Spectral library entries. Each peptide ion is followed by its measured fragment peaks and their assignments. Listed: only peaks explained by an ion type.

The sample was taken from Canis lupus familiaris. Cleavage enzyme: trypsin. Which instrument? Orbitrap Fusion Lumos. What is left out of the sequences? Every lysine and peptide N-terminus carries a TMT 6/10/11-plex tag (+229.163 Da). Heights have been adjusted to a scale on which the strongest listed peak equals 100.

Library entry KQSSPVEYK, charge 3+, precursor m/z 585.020
1214.717=29 "b7"; 1085.674=37 "b6"; 1038.566=14 "y7"; 889.551=87 "b4"; 864.502=69 "y5"; 861.556=71 "a4"; 802.517=38 "b3"; 774.524=34 "a3"
767.451=33 "y4"; 715.485=31 "b2"; 668.383=35 "y3"; 650.370=10 "y3-H2O"; 539.339=54 "y2"; 436.275=9 "b4-H2O²⁺"; 392.756=8 "b3-H2O²⁺"; 376.276=54 "y1"
230.170=100 "whole tag"
Probability: 99%

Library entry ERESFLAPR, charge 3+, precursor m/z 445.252
1062.581=40 "b7"; 1034.584=53 "a7"; 991.541=83 "b6"; 963.547=100 "a6"; 878.461=14 "b5"; 861.432=14 "b5-NH3"; 819.434=28 "y7"; 714.361=54 "b4-NH3"
690.395=23 "y6"; 627.329=47 "b3-NH3"; 603.362=39 "y5"; 498.288=32 "b2-NH3"; 488.272=18 "y8²⁺"; 456.293=98 "y4"; 439.733=70 "b5²⁺"; 366.199=20 "b4²⁺"
359.213=20 "b1"; 343.209=86 "y3"; 331.218=14 "a1"; 326.183=15 "y3-NH3"; 272.172=44 "y2"; 258.160=34 "b2²⁺"; 255.145=96 "y2-NH3"; 230.170=72 "whole tag"
175.119=85 "y1"; 158.092=23 "y1-NH3"; 120.081=64 "F immonium"; 112.087=15 "R-NH3 immonium"; 102.055=11 "E immonium"
Probability: 99%

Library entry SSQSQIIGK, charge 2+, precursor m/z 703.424
985.591=7 "y7-NH3"; 973.553=11 "b7"; 874.559=12 "y6"; 860.474=36 "b6"; 832.481=9 "a6"; 747.387=47 "b5"; 729.372=6 "b5-H2O"; 719.393=14 "a5"
659.468=15 "y4"; 619.326=18 "b4"; 591.332=8 "a4"; 546.383=38 "y3"; 532.295=17 "b3"; 504.300=9 "a3"; 433.298=51 "y2"; 404.234=15 "b2"
376.277=38 "y1"; 376.240=9 "a2"; 317.203=21 "b1"; 289.208=8 "a1"; 230.170=100 "whole tag"
Probability: 99%

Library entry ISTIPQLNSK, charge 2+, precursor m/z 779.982
1129.674=22 "y8"; 1096.652=17 "b8"; 1028.630=69 "y7"; 982.615=17 "b7"; 869.528=25 "b6"; 771.469=15 "parent-NH3²⁺"; 690.434=46 "y4"; 577.351=60 "y3"
531.334=68 "b3"; 463.307=38 "y2"; 430.286=78 "b2"; 412.274=12 "b2-H2O"; 402.293=19 "a2"; 376.276=32 "y1"; 339.203=12 "internal IPQ"; 230.170=100 "whole tag"
226.118=26 "internal PQ"
Probability: 85%
Other contenders: ISTPIQLNSK 10%

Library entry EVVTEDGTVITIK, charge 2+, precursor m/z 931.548
1060.536=38 "b8"; 1042.531=17 "b8-H2O"; 902.465=48 "b6"; 658.398=21 "b4"; 590.407=48 "y3"; 557.349=44 "b3"; 489.359=26 "y2"; 458.281=59 "b2"
430.285=28 "a2"; 376.275=75 "y1"; 359.213=100 "b1"; 331.217=29 "a1"; 230.170=72 "whole tag"
Probability: 99%